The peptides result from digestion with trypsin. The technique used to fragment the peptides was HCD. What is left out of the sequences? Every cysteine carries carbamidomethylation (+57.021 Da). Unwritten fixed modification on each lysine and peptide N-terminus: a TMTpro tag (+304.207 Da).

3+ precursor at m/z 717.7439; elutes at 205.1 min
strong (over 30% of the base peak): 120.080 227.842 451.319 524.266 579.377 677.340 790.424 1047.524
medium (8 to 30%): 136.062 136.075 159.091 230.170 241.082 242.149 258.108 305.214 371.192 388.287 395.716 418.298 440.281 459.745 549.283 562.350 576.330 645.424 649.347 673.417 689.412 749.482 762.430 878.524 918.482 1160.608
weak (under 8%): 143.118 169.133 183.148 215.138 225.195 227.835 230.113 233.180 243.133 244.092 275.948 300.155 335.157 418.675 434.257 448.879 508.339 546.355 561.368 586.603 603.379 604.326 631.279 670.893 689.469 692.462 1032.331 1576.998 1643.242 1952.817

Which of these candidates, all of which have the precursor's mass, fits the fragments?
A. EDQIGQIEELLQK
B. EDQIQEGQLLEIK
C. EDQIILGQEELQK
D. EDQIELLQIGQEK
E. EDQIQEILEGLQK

E
Match counts for b and y ions: 7 for A, 7 for B, 7 for C, 6 for D and 12 for E.

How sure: confident, 99%
Peak identities: 451.32 (y1), 579.38 (y2), 692.46 (y3), 749.48 (y4), 878.52 (y5), 434.26 (b1), 549.28 (b2), 677.34 (b3), 790.42 (b4), 918.48 (b5), 1047.52 (b6), 1160.61 (b7), 561.37 (y2-H2O), 562.35 (y2-NH3), 649.35 (a3), 762.43 (a4), 215.14 (internal EI-CO), 230.11 (internal QE-CO), 242.15 (internal QI), 243.13 (internal EI), 244.09 (internal DQ), 258.11 (internal QE), 300.16 (internal LEG), 371.19 (internal IQE), 305.21 (tag ion)